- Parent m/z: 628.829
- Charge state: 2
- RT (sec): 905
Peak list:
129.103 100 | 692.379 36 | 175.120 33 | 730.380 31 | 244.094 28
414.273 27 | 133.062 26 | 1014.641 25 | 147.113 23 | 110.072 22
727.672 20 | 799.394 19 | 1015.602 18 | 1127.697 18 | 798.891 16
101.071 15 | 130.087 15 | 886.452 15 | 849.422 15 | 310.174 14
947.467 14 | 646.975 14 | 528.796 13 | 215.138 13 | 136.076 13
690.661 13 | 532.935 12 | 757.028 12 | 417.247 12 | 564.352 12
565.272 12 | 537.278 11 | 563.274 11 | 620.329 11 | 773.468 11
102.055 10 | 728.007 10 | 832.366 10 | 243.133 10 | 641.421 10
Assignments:
147.11,y1
310.17,y2
692.38,y5
886.45,y7
243.13,b2
565.27,b5
947.47,b8
129.10,y1-H2O
130.09,y1-NH3
563.27,y9-H2O++
215.14,a2
537.28,a5
101.07,imm. Q
102.06,imm. E
110.07,imm. H
136.08,imm. Y
Proposed sequence: LEQGHPWVYK - confident, 99%
Modifications: none
Chemical formula: C60H85N15O15
Share of listed intensity explained: 45%
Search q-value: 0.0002
Taxon: Acididesulfobacillus acetoxydans
Order taken from the database: L1-E2, G4-H5, P6-V8

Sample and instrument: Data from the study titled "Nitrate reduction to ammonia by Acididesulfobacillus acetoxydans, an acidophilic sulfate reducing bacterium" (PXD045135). Sample source (organism): Acididesulfobacillus acetoxydans. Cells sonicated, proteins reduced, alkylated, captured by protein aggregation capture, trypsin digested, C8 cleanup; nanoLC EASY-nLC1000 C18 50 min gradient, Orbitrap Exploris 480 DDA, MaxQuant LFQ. The sample: strain: DSM 29876; material: cells; medium: anoxic basal medium with glycerol and yeast extract; time: mid-exponential phase; treatment: sulfate as electron acceptor (20 mM sulfate). Cleaved with trypsin. These are HCD spectra acquired on Orbitrap Exploris 480.